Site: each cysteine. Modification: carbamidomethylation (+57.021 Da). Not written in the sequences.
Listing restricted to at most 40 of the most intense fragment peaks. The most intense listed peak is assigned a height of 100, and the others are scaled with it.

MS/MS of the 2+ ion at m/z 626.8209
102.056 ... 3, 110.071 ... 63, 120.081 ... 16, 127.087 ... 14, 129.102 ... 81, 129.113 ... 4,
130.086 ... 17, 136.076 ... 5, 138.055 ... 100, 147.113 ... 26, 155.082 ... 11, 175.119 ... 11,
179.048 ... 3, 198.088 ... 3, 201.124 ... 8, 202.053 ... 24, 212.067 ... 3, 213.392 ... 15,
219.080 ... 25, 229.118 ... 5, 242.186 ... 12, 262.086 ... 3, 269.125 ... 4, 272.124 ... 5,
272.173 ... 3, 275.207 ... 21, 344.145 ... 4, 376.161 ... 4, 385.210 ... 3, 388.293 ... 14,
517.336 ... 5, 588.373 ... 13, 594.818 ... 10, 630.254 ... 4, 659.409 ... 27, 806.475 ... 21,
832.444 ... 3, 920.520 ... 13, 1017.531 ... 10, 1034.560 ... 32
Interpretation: AM[Oxidation]NNFAAELKK (confidence 0.99)
Mods: oxidation on M2; Calculated mass: 1251.6282 Da; Precursor mass error: -0.7 ppm; Cleavages seen: 9 of 10; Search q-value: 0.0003; Organism: Dreissena polymorpha; Residues the ladder does not order: A1-M2
Peak assignments:
* 129.102 = y1-18
* 1034.560 = y9
* 659.409 = y6
* 147.113 = y1
* 219.080 = b2
* 806.475 = y7
* 275.207 = y2
* 130.086 = y1-17
* 120.081 = immonium F
* 388.293 = y3
* 588.373 = y5
* 920.520 = y8
* 155.082 = b2-64
* 1017.531 = y9-17
* 594.818 = precursor-64^2+
* 272.124 = AAE internal
* 517.336 = y4
* 269.125 = b3-64
* 376.161 = NNF internal
* 102.056 = immonium E
* 385.210 = AAEL internal

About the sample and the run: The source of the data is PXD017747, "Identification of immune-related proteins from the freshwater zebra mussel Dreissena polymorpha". Sample source (organism): Dreissena polymorpha. The proteins underwent trypsin digestion. MS/MS acquired on Q Exactive HF.